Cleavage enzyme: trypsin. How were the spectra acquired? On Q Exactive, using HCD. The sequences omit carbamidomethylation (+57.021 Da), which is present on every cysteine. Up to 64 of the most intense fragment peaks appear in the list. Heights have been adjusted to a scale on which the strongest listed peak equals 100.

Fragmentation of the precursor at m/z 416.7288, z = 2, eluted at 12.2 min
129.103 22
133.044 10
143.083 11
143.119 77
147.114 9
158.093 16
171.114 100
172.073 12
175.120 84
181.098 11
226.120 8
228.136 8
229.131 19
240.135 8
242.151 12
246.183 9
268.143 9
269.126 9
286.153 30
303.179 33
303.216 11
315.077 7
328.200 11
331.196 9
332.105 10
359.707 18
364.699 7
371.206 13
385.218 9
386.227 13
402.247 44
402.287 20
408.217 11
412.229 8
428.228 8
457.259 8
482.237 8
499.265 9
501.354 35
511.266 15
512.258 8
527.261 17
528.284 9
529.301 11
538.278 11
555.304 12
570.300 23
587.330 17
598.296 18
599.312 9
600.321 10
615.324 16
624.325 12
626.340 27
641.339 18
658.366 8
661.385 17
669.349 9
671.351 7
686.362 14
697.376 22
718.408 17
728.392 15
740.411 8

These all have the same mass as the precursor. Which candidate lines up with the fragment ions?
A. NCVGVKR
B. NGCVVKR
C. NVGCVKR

B
Compare the matched b and y ions: 5 for A, 10 for B and 5 for C.

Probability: 99%
What each peak is: 175.120 y1 | 303.216 y2 | 402.287 y3 | 501.354 y4 | 661.385 y5 | 331.196 y5²⁺ | 718.408 y6 | 359.707 y6²⁺ | 172.073 b2 | 332.105 b3 | 158.093 y1-NH3 | 315.077 b3-NH3 | 408.217 prec-NH3²⁺ | 133.044 C(cam) immonium